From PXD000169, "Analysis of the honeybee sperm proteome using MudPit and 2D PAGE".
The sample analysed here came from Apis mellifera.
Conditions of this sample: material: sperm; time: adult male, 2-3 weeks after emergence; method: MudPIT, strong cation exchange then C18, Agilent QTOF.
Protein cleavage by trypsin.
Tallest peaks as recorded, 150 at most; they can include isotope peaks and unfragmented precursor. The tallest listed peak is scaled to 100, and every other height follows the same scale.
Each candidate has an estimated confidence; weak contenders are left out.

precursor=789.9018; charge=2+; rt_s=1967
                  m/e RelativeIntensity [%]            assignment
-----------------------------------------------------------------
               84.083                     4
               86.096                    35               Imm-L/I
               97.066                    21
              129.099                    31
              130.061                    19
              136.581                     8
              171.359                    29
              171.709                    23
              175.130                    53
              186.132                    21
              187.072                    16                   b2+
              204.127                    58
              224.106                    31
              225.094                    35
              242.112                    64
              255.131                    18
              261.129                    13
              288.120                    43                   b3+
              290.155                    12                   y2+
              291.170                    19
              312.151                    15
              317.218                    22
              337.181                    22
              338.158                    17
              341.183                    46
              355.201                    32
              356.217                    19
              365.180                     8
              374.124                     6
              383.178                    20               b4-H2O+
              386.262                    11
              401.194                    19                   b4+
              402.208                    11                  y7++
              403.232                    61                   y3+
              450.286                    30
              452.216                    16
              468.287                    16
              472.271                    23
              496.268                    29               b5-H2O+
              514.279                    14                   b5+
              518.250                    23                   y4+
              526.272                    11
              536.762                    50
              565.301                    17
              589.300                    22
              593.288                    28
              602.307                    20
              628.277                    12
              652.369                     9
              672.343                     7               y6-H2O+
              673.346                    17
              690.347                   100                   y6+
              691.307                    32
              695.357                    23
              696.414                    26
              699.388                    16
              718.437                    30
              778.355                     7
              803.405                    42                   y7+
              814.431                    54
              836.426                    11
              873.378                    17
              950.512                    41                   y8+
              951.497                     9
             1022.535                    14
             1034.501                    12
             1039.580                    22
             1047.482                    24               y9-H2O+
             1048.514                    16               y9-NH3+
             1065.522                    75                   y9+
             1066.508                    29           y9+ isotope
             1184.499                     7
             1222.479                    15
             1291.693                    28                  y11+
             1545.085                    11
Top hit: EGTLLDFIATDIDR [near certain]
Molecular formula: C69H111N17O25
Theoretical neutral mass: 1577.7937 Da
Precursor mass error: -2.9 ppm
Matched intensity: 34%
Peptide ends: one end was not made by the enzyme
Order taken from the database: E1-G2, A9-T10, D13-R14